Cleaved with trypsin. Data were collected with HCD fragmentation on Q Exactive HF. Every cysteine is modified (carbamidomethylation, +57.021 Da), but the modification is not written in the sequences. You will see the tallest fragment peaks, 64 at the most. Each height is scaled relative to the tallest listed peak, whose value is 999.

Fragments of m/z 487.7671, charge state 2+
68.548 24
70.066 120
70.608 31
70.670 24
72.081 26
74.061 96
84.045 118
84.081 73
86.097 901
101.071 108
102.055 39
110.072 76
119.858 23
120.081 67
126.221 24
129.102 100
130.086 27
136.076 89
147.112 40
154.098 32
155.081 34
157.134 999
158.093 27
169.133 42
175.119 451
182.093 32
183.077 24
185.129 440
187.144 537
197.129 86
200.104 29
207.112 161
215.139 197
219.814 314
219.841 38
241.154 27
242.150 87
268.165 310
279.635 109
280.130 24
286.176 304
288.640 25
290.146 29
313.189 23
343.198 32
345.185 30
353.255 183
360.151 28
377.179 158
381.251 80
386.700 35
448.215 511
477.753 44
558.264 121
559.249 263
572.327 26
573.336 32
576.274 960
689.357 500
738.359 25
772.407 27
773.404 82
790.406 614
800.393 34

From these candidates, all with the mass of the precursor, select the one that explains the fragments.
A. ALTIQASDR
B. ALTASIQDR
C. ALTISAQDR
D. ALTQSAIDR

Option A, ALTIQASDR.

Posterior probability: 99%
Annotation:
a2: 157.134
y5: 576.274
imm L/I: 86.097
y7: 790.406
LT-CO internal: 187.144
y4: 448.215
y6: 689.357
y1: 175.119
b2: 185.129
b3-H2O: 268.165
b3: 286.176
y5-NH3: 559.249
LT internal: 215.139
y3: 377.179
y5-H2O: 558.264
imm Q-NH3: 84.045
y5-H2O++: 279.635
imm Q: 101.071
imm T: 74.061
IQ internal: 242.150
LT-H2O internal: 197.129
b4-H2O: 381.251
y7-H2O++: 386.700
TIQ internal: 343.198
y6++: 345.185
y2: 290.146
QA internal: 200.104
y3-NH3: 360.151
y1-NH3: 158.093
y5++: 288.640
y5-NH3++: 280.130
IQA internal: 313.189